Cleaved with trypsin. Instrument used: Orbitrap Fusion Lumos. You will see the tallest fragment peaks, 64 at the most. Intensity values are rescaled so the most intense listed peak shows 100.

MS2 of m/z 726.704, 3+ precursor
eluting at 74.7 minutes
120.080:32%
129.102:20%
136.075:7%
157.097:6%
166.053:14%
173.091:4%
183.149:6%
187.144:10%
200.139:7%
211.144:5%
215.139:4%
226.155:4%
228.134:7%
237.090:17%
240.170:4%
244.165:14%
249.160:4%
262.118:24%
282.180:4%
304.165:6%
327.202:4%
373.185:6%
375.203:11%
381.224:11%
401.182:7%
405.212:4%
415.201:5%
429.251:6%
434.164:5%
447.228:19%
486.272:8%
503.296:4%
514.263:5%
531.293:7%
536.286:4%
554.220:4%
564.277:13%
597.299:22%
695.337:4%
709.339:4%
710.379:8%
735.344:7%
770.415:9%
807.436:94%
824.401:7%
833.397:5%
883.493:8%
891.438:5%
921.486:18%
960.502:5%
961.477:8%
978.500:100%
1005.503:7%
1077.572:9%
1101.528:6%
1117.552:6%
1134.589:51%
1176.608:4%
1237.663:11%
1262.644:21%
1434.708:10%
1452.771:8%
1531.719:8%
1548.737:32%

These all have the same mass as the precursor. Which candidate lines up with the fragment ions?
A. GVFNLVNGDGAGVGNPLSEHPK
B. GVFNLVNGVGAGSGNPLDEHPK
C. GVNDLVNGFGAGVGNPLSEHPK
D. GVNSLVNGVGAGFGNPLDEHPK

It's A: GVFNLVNGDGAGVGNPLSEHPK. Matched ions (b and y): 17 for A, 8 for B, 12 for C and 3 for D.

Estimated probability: 99%
Peaks accounted for: immonium F (120.080), a2 (129.102), b2 (157.097), internal-PL-CO (183.149), internal-NL-CO (200.139), internal-PL (211.144), y2-H2O (226.155), internal-NL (228.134), y2 (244.165), internal-FN (262.118), b3 (304.165), internal-NLV (327.202), internal-FNL (375.203), y3 (381.224), b4-NH3 (401.182), a5 (503.296), b5-NH3 (514.263), b5 (531.293), internal-PLSEH (564.277), y5 (597.299), y15-NH3++ (709.339), y6 (710.379), y7 (807.436), y17++ (824.401), y8 (921.486), y9-NH3 (961.477), y9 (978.500), y10 (1077.572), b12 (1101.528), y11-NH3 (1117.552), y11 (1134.589), y13 (1262.644), y15 (1434.708), y16-NH3 (1531.719), y16 (1548.737)